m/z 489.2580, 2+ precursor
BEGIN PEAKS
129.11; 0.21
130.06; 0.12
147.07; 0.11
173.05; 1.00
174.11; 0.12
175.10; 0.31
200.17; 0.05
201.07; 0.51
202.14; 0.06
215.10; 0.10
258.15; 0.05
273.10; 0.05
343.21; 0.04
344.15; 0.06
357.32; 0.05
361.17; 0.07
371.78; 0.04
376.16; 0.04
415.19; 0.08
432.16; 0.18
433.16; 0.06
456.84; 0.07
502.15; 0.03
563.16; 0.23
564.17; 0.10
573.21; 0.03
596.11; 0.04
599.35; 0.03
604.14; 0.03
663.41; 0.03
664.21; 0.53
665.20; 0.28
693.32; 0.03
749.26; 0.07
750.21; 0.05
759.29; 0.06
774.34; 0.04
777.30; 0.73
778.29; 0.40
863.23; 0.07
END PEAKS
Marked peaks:
m/z 173.05: a2
m/z 777.30: y7
m/z 664.21: y6
m/z 201.07: b2
m/z 778.29: y7 13C
m/z 175.10: y1
m/z 665.20: y6 13C
m/z 563.16: y5
m/z 432.16: y4
m/z 564.17: y5 13C
m/z 415.19: b4
m/z 361.17: y3
m/z 433.16: y4 13C
m/z 344.15: y3-17
m/z 759.29: y7-18
m/z 343.21: y3-18
m/z 599.35: b6-18
Putative IDs:
1. TVITMAADR (0.99)
PTMs: none
Error: +0.3 ppm
Share of listed intensity explained: 76%
Bonds covered: 6 of 8
Observed mass: 976.501 Da

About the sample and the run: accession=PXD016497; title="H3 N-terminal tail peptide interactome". The biological source of the sample is Xenopus laevis. Sample details: material: egg extract; extract: biotinylated H3.3 N-terminal tail peptide pull-down, streptavidin beads. Proteins were subjected to digestion with trypsin. How were the spectra acquired? On Orbitrap Fusion, using HCD. MS2 resolution: low (0.5 m/z tolerance).